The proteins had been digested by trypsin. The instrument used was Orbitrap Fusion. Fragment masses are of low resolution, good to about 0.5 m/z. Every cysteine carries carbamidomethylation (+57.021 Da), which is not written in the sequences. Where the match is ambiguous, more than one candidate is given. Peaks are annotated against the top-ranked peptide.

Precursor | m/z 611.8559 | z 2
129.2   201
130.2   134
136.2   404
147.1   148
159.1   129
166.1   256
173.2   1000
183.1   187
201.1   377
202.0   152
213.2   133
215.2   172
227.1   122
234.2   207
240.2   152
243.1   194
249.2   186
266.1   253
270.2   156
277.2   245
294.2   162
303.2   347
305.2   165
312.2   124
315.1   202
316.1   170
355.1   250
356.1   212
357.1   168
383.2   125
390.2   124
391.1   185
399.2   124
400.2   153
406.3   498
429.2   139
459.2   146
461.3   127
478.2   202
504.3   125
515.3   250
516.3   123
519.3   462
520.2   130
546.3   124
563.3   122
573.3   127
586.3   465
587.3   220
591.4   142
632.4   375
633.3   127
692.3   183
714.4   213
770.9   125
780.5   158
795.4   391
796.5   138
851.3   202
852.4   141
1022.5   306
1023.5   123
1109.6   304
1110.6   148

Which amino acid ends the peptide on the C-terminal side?
That is lysine (K).

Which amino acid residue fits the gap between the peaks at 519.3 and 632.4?
Observed 113.1, residue mass 113.1, matched to leucine or isoleucine (L/I).

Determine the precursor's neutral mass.
Multiplying (m/z − 1.00728) by 2 gives a neutral mass of 1221.697 Da.

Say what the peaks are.
imm. Y at 136.2 | y1 at 147.1 | a2 at 173.2 | b2-H2O at 183.1 | b2 at 201.1 | y2 at 234.2 | b3-H2O at 240.2 | y3 at 305.2 | b4 at 315.1 | a5 at 400.2 | y4 at 406.3 | y5 at 519.3 | y5 13C at 520.2 | a6 at 563.3 | b6-H2O at 573.3 | b6 at 591.4 | y6 at 632.4 | y6 13C at 633.3 | y7 at 795.4 | y7 13C at 796.5 | y10 at 1022.5 | y10 13C at 1023.5 | y11 at 1109.6 | y11 13C at 1110.6

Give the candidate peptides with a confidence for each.
LSGGLYIITASK
Certainty: 0.99
Other candidates: -

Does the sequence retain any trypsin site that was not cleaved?
The peptide contains none.

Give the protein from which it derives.
Flavin reductase-like, FMN-binding (Tery_0302, Q119P3), residues 429 to 440.

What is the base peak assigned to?
m/z 173.2 is a2: the first 2 residues (LS), charge 1+, minus CO.